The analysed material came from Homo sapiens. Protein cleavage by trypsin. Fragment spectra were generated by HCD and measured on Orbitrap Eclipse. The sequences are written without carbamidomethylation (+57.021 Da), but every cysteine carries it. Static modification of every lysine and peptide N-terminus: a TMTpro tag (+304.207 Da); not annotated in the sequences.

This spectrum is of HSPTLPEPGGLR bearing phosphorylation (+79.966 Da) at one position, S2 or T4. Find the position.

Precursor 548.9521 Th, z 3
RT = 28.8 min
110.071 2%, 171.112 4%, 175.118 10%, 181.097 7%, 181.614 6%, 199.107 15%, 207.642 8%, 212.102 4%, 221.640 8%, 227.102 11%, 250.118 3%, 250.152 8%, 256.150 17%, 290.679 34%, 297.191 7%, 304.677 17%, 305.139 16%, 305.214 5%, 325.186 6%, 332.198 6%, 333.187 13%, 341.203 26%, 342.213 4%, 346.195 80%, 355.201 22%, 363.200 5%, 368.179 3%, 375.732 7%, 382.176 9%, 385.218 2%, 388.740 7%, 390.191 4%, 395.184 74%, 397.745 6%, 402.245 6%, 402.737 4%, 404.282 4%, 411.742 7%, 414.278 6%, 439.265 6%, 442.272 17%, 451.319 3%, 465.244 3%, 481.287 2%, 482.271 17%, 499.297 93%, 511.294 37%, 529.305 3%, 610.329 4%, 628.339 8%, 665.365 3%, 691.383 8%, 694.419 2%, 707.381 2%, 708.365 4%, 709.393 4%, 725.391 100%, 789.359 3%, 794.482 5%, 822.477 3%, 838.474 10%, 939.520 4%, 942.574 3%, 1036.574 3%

Evidence: b2++ at 305.139, y9 at 939.520 and y10 at 1036.574. Fits S2. Does not fit T4. site: S2 | peptide: HS(+79.97)PTLPEPGGLR.

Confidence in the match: 99%
Fragment matches:
* 110.071 = H immonium
* 171.112 = GL internal
* 175.118 = y1
* 181.097 = PT-H2O internal
* 199.107 = PT internal
* 212.102 = PGG internal
* 221.640 = b1++
* 227.102 = PE internal
* 250.152 = y5++
* 256.150 = b2-H3PO4++
* 304.677 = b3-H3PO4++
* 305.139 = b2++
* 305.214 = cleaved tag
* 325.186 = PGGL internal
* 346.195 = y10+++
* 355.201 = b4-H3PO4++
* 363.200 = y7++
* 385.218 = y4-NH3
* 395.184 = b4-H2O++
* 402.245 = y4
* 411.742 = b5-H3PO4++
* 414.278 = a1
* 442.272 = b1
* 482.271 = y5-NH3
* 499.297 = y5
* 511.294 = b2-H3PO4
* 610.329 = y6-H2O
* 628.339 = y6
* 707.381 = y7-H2O
* 708.365 = y7-NH3
* 709.393 = b4-H3PO4
* 725.391 = y7
* 789.359 = b4-H2O
* 822.477 = b5-H3PO4
* 838.474 = y8
* 939.520 = y9
* 1036.574 = y10